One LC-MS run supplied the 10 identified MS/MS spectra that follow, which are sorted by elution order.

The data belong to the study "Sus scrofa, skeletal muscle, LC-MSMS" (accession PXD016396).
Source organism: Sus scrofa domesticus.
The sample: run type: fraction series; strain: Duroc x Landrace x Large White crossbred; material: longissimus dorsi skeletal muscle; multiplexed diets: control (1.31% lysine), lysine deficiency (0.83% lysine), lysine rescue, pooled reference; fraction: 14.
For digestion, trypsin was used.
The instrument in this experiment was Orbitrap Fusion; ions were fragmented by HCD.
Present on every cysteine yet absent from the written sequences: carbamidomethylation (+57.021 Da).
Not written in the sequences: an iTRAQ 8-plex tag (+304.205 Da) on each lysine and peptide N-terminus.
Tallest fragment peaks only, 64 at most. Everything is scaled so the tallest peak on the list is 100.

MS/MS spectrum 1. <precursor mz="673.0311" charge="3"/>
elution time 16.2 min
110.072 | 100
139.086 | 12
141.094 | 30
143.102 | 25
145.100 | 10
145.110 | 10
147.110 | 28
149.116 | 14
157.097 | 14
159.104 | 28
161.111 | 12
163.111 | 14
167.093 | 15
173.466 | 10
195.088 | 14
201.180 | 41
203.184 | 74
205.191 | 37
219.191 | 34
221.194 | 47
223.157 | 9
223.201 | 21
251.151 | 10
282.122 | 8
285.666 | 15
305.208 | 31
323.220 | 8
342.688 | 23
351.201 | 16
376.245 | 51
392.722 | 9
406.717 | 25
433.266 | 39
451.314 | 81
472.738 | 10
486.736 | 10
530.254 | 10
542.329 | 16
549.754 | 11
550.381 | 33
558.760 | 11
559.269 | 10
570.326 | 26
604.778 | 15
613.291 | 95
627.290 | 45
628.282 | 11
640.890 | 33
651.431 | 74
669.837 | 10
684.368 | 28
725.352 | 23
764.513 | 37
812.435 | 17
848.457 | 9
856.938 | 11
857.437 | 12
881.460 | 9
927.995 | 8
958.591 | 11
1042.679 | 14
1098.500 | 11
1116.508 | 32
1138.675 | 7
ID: AGHNQCSGHLTVK [high, 99%]
Molecular formula: C71[13C]14H141N27[15N]2O25S | Intensity explained: 49% | Cleavages seen: 12 of 12 | Protein match: Titin (A0A480SN35) | Species: Sus scrofa
Peaks accounted for:
m/z 110.072: imm. H
m/z 451.314: y1
m/z 651.431: y3
m/z 376.245: b1
m/z 627.290: b9^2
m/z 433.266: b2
m/z 764.513: y4
m/z 550.381: y2
m/z 1116.508: b8
m/z 684.368: b4
m/z 570.326: b3
m/z 406.717: b5^2
m/z 342.688: b4^2
m/z 725.352: b11-H2O^2
m/z 812.435: b5
m/z 542.329: a3
m/z 285.666: b3^2
m/z 167.093: GH-CO internal
m/z 195.088: GH internal
m/z 558.760: b8^2
m/z 1098.500: b8-H2O
m/z 958.591: y6
m/z 549.754: b8-H2O^2
m/z 530.254: b7^2
m/z 486.736: b6^2

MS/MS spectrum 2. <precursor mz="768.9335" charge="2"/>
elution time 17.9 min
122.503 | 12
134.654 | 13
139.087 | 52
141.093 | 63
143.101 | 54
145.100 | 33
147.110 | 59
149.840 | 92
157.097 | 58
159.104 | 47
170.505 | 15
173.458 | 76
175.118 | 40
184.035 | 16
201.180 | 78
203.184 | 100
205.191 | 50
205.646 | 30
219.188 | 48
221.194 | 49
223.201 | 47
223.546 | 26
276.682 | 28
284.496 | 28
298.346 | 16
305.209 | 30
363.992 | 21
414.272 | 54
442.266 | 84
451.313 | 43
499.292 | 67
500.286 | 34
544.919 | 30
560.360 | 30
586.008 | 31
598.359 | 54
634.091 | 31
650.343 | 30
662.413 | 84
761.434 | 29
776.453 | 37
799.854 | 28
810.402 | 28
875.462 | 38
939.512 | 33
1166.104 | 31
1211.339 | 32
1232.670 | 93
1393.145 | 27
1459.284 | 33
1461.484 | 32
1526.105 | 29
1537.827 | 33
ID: HGVYNPNK [high, 99%]
Molecular formula: C55[13C]14H109N19[15N]2O18 | Intensity explained: 25% | Cleavages seen: 6 of 7
Peaks accounted for:
m/z 662.413: y3
m/z 442.266: b1
m/z 499.292: b2
m/z 598.359: b3
m/z 414.272: a1
m/z 451.313: y1
m/z 875.462: b5
m/z 776.453: y4
m/z 939.512: y5
m/z 305.209: intact tag
m/z 761.434: b4

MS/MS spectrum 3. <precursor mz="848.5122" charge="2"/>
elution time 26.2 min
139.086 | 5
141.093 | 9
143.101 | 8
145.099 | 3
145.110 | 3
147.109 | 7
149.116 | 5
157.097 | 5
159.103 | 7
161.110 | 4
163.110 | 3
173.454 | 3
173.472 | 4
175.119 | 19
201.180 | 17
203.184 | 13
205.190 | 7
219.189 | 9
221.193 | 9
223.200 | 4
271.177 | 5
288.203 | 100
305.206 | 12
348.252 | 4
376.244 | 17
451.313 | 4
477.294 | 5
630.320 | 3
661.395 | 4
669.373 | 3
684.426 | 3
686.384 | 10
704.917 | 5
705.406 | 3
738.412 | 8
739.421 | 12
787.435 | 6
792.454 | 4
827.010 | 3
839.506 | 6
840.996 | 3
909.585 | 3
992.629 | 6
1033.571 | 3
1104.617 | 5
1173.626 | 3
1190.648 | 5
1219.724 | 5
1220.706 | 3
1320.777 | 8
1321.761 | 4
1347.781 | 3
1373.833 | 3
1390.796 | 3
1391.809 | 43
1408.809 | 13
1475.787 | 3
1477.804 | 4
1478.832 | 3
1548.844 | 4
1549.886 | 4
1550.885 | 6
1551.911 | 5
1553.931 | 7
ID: ATKTPVSDLR [high, 99%]
Molecular formula: C60[13C]14H130N20[15N]2O22 | Intensity explained: 51% | Cleavages seen: 6 of 9
Peaks accounted for:
m/z 288.203: y2
m/z 1391.809: b8-NH3
m/z 175.119: y1
m/z 376.244: b1
m/z 1408.809: b8
m/z 686.384: y6
m/z 1320.777: y9
m/z 787.435: y7
m/z 839.506: parent-H2O^2
m/z 992.629: b4-H2O
m/z 477.294: b2
m/z 704.917: b8^2
m/z 271.177: y2-NH3
m/z 1219.724: y8
m/z 348.252: a1
m/z 1390.796: b8-H2O
m/z 909.585: b3

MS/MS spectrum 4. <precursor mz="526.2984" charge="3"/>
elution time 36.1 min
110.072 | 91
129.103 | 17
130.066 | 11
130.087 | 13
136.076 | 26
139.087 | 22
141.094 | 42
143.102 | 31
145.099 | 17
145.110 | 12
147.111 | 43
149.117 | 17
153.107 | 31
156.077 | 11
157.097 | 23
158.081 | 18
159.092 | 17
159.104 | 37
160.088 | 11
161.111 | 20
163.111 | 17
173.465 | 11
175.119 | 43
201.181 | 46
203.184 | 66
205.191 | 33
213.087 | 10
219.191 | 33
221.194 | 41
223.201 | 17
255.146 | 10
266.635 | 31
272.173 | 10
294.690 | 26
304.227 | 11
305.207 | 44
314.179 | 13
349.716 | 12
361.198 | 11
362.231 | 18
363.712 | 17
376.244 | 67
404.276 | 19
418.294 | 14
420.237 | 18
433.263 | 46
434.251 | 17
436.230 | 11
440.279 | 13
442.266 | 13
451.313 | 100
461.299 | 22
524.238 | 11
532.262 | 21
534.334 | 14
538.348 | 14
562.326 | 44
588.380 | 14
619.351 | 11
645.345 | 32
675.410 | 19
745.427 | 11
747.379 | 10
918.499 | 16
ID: AWLQDAHK [fairly high, 90%]
Molecular formula: C58[13C]14H113N19[15N]2O18 | Intensity explained: 26% | Cleavages seen: 6 of 7
Peaks accounted for:
m/z 451.313: y1
m/z 110.072: imm. H
m/z 376.244: b1
m/z 562.326: b2
m/z 294.690: y2^2
m/z 675.410: b3
m/z 159.092: imm. W
m/z 918.499: b5
m/z 588.380: y2
m/z 534.334: a2

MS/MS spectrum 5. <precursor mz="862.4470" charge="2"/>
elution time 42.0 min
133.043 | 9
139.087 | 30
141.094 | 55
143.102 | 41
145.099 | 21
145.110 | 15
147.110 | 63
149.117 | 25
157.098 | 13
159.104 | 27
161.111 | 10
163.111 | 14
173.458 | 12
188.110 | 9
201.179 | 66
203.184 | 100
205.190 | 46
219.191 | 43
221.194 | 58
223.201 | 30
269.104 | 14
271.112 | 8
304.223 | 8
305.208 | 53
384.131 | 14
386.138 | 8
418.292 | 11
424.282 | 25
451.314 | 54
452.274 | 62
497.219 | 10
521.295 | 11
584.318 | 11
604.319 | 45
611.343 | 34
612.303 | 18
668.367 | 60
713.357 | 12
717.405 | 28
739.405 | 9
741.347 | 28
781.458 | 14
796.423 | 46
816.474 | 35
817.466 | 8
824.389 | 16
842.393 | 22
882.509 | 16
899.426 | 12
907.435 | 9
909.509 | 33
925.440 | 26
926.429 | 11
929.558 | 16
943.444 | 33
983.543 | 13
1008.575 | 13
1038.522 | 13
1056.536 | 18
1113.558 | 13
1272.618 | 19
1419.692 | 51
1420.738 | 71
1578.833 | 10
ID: FCETTIGCK [high, 99%]
Molecular formula: C60[13C]14H122N18[15N]2O22S2 | Intensity explained: 30% | Cleavages seen: 8 of 8
Peaks accounted for:
m/z 452.274: b1
m/z 668.367: y3
m/z 451.314: y1
m/z 611.343: y2
m/z 943.444: b5
m/z 741.347: b3
m/z 925.440: b5-H2O
m/z 424.282: a1
m/z 842.393: b4
m/z 1272.618: y8
m/z 1056.536: b6
m/z 612.303: b2
m/z 824.389: b4-H2O
m/z 882.509: y5
m/z 781.458: y4
m/z 983.543: y6
m/z 1038.522: b6-H2O
m/z 1113.558: b7
m/z 713.357: a3
m/z 584.318: a2
m/z 133.043: imm. C(cam)

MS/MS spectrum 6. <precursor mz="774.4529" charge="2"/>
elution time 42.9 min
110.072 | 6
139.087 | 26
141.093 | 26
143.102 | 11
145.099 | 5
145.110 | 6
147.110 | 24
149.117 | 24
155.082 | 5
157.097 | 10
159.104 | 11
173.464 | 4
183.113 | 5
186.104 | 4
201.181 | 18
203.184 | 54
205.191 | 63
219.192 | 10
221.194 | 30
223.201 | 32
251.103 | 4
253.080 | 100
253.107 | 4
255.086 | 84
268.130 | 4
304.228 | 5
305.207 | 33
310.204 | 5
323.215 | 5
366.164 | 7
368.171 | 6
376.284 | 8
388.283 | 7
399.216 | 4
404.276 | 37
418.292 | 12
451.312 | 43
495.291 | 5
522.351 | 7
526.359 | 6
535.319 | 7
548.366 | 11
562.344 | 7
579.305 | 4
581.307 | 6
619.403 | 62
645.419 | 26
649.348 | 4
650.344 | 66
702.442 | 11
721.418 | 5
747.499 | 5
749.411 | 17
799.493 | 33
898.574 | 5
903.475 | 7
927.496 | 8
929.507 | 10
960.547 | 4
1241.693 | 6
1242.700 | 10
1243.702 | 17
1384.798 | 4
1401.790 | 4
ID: VMDVPGPPK [high, 99%]
Molecular formula: C56[13C]14H118N16[15N]2O18S | Intensity explained: 25% | Cleavages seen: 8 of 8
Peaks accounted for:
m/z 650.344: b3
m/z 451.312: y1
m/z 404.276: b1
m/z 799.493: y5
m/z 645.419: y3
m/z 749.411: b4
m/z 548.366: y2
m/z 702.442: y4
m/z 376.284: a1
m/z 903.475: b6
m/z 535.319: b2
m/z 898.574: y6
m/z 721.418: a4

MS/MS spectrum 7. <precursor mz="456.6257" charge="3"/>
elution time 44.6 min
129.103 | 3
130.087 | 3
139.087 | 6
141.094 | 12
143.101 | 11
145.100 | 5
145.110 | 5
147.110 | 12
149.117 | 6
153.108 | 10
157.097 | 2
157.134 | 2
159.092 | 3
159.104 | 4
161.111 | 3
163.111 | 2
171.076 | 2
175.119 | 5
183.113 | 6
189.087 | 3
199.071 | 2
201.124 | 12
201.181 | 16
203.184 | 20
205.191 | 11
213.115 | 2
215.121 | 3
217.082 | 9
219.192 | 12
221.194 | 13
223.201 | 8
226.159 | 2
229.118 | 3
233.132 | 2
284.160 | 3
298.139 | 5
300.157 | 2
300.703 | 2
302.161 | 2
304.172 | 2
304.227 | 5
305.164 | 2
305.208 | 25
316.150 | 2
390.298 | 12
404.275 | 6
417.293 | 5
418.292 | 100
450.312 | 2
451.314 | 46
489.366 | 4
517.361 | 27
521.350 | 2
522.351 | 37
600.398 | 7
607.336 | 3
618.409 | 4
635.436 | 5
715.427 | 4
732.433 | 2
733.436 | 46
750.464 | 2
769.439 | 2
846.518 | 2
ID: IVTDLAK [high, 99%]
Molecular formula: C48[13C]14H110N14[15N]2O17 | Intensity explained: 62% | Cleavages seen: 6 of 6
Peaks accounted for:
m/z 418.292: b1
m/z 733.436: b4
m/z 451.314: y1
m/z 522.351: y2
m/z 517.361: b2
m/z 305.208: intact tag
m/z 201.124: VT internal
m/z 390.298: a1
m/z 217.082: TD internal
m/z 600.398: b3-H2O
m/z 183.113: VT-H2O internal
m/z 635.436: y3
m/z 298.139: VTD-H2O internal
m/z 618.409: b3
m/z 489.366: a2
m/z 715.427: b4-H2O
m/z 229.118: DL internal
m/z 189.087: TD-CO internal
m/z 750.464: y4
m/z 316.150: VTD internal
m/z 846.518: b5
m/z 199.071: TD-H2O internal
m/z 226.159: y1^2

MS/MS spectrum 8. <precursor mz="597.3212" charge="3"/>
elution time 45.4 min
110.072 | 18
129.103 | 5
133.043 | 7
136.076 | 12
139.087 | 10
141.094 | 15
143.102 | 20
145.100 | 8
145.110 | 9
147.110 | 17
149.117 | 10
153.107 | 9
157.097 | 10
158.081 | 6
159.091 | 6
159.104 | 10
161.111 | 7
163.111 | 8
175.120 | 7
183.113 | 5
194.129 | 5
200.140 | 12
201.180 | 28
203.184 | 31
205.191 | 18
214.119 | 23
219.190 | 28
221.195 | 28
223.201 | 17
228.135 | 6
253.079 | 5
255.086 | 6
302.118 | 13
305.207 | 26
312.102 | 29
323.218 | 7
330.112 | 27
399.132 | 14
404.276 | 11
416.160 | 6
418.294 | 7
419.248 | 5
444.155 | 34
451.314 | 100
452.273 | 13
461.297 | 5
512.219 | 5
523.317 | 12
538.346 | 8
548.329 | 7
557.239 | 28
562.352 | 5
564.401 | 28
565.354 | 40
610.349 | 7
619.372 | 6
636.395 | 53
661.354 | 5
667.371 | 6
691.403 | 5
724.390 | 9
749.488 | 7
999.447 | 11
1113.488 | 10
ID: FASGGCDNLIK [fairly high, 90%]
Molecular formula: C64[13C]14H128N20[15N]2O23S | Intensity explained: 20% | Cleavages seen: 8 of 10
Peaks accounted for:
m/z 451.314: y1
m/z 564.401: y2
m/z 523.317: b2
m/z 999.447: b7
m/z 1113.488: b8
m/z 724.390: b5
m/z 610.349: b3
m/z 133.043: imm. C(cam)
m/z 667.371: b4

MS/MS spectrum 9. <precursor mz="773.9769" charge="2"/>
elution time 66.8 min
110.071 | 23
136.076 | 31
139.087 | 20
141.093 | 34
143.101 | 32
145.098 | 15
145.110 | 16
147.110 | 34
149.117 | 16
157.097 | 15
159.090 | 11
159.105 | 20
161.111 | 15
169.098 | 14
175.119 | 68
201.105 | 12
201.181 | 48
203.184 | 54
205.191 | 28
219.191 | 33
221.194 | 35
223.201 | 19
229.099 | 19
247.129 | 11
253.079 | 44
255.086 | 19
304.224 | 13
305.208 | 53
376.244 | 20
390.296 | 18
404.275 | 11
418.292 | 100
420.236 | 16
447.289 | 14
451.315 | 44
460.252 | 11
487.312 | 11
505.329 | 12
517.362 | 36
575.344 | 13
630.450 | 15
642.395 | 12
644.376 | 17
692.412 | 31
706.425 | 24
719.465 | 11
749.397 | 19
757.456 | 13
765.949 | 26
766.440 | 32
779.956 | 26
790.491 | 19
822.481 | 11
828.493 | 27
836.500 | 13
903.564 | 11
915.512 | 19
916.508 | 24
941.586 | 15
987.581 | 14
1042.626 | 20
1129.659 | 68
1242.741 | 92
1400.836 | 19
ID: LSTIALALGVER [high, 99%]
Molecular formula: C62[13C]7H123N18[15N]O20 | Intensity explained: 24% | Cleavages seen: 8 of 11
Peaks accounted for:
m/z 418.292: b1
m/z 175.119: y1
m/z 1129.659: y11
m/z 828.493: y8
m/z 1042.626: y10
m/z 790.491: b5
m/z 644.376: y6
m/z 941.586: y9
m/z 757.456: y7
m/z 505.329: b2
m/z 719.465: b4
m/z 460.252: y4
m/z 487.312: b2-H2O

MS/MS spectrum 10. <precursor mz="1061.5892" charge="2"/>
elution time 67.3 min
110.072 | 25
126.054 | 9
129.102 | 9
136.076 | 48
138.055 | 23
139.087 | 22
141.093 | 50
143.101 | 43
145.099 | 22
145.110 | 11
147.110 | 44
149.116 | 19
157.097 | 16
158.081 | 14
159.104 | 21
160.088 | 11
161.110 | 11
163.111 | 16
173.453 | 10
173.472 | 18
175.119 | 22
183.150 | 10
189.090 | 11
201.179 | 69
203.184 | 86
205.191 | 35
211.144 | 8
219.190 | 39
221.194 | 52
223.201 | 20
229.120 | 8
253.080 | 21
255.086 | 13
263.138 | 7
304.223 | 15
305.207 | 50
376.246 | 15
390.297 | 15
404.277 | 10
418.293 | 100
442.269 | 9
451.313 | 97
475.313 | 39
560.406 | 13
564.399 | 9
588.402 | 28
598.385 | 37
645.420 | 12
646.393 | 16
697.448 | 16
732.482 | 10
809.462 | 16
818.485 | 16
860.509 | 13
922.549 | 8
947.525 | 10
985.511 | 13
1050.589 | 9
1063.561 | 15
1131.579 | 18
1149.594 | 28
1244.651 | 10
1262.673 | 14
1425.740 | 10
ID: LGLTEEDSIYVFK [high, 99%]
Molecular formula: C84[13C]14H156N20[15N]2O29 | Intensity explained: 32% | Cleavages seen: 9 of 12 | Protein match: Calsequestrin (CASQ1, A0A8D0QQ55) | Species: Sus scrofa
Peaks accounted for:
m/z 418.293: b1
m/z 451.313: y1
m/z 136.076: imm. Y
m/z 475.313: b2
m/z 598.385: y2
m/z 588.402: b3
m/z 1131.579: b8-H2O
m/z 818.485: b5
m/z 697.448: y3
m/z 390.297: a1
m/z 1262.673: b9
m/z 560.406: a3
m/z 860.509: y4
m/z 1244.651: b9-H2O
m/z 1425.740: b10
m/z 947.525: b6